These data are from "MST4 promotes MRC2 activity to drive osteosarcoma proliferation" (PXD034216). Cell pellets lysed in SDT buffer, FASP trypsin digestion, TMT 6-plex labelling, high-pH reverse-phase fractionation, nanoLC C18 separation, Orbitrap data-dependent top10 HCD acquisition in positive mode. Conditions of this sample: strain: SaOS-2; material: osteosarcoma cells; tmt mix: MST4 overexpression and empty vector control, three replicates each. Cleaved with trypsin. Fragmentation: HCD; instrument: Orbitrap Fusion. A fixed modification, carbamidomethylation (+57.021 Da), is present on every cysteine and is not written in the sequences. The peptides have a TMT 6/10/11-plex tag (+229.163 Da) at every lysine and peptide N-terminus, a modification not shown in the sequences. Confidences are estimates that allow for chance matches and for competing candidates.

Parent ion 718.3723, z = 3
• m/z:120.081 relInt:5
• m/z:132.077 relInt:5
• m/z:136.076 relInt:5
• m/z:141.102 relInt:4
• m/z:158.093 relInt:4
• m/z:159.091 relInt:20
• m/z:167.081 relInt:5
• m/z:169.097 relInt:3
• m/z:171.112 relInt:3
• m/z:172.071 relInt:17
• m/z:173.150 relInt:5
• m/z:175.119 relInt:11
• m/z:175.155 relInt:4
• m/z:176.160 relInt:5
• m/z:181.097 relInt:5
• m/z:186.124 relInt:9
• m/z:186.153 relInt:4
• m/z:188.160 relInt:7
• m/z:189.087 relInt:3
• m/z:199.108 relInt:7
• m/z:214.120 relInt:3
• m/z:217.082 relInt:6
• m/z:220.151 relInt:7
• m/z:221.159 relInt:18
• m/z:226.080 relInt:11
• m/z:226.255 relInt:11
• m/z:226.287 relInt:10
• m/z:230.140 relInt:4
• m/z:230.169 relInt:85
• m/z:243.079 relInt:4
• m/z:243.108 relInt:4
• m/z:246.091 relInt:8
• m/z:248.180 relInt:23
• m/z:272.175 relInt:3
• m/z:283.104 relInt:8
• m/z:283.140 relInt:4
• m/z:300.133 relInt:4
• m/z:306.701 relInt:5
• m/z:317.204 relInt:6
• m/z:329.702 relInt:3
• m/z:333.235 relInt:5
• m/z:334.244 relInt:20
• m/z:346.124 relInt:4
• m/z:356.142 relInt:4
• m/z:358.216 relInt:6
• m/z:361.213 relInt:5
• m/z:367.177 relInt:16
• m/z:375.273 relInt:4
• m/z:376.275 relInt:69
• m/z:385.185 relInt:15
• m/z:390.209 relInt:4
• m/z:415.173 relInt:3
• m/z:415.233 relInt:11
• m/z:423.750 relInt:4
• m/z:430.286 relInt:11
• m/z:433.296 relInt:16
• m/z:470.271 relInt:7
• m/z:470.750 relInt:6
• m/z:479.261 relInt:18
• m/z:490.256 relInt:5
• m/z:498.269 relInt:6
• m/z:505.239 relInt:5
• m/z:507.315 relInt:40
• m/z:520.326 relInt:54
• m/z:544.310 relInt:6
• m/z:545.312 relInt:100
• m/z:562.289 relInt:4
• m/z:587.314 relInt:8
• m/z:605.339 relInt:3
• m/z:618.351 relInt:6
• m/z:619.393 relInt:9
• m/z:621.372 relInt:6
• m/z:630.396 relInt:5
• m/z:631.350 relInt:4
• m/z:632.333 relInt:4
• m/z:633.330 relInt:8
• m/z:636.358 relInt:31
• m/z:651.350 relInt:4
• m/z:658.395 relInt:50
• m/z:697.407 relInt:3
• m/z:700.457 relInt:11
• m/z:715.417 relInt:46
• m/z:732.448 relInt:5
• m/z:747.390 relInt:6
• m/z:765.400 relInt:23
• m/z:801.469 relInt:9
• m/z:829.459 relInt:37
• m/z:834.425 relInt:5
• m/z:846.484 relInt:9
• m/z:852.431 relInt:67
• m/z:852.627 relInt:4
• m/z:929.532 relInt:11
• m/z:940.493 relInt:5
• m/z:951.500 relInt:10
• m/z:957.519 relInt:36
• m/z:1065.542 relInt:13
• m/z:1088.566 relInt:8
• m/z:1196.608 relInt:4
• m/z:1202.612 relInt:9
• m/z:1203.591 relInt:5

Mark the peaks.
171.112 internal IG; 172.071 internal GN; 186.124 internal NV-CO; 189.087 internal SE-CO; 214.120 internal NV; 217.082 internal SE; 230.169 cleaved tag; 243.108 internal NQ; 246.091 internal MN; 317.204 b1; 346.124 internal SEE; 376.275 y1; 430.286 b2; 507.315 y2; 545.312 b3; 618.351 y3-H2O; 636.358 y3; 658.395 b4; 697.407 b5-H2O; 715.417 b5; 747.390 y4-H2O; 765.400 y4; 801.469 a6; 829.459 b6; 834.425 y5-H2O; 852.431 y5; 940.493 b7-NH3; 951.500 y6; 957.519 b7; 1065.542 y7; 1088.566 b8; 1202.612 b9

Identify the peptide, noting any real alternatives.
{"SLDIGNQMNVSEEMK": "high, 99%"}